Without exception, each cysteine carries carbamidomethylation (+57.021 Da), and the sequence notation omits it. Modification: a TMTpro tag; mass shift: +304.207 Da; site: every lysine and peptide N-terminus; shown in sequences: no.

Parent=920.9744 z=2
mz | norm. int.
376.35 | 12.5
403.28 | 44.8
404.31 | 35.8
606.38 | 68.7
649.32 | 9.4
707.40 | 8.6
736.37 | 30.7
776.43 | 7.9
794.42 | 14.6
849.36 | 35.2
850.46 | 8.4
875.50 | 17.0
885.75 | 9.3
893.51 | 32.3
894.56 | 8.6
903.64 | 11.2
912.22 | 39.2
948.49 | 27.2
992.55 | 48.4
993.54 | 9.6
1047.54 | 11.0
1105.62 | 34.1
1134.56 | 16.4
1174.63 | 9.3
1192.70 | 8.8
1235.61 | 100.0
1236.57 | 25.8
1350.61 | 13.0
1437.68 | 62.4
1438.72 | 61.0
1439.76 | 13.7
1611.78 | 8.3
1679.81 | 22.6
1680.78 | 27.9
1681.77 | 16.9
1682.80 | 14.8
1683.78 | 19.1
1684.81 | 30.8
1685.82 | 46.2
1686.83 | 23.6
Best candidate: VSDTSVVLSMDNNR
Match probability: 99%
Modifications: only the fixed ones; Chemical formula: C69[13C]7H130N20[15N]2O28S; Calculated monoisotopic mass: 1839.9321 Da; Mass error: +1.2 ppm
Ions assigned: 376.35 a(1), 403.28 y(3), 606.38 b(3), 649.32 y(5), 707.40 b(4), 736.37 y(6), 776.43 b(5)-H2O, 794.42 b(5), 849.36 y(7), 850.46 y(7)+i, 875.50 b(6)-H2O, 893.51 b(6), 894.56 b(6)+i, 912.22 prec-H2O^2, 948.49 y(8), 992.55 b(7), 993.54 b(7)+i, 1047.54 y(9), 1105.62 b(8), 1134.56 y(10), 1174.63 b(9)-H2O, 1192.70 b(9), 1235.61 y(11), 1236.57 y(11)+i, 1350.61 y(12), 1437.68 y(13)

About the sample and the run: Biological source: Homo sapiens. Experimental condition: strain: HEK293; material: streptavidin pulldown of cell lysate; extract: biotinylated proteins (BASU proximity labelling, streptavidin enrichment); mixed conditions: ZIKV sfRNA-BoxB or control RNA motif, Zika virus or mock infection. Digestion protease: trypsin. Acquisition: CID on Q Exactive HF. MS2 resolution: low (0.5 m/z tolerance).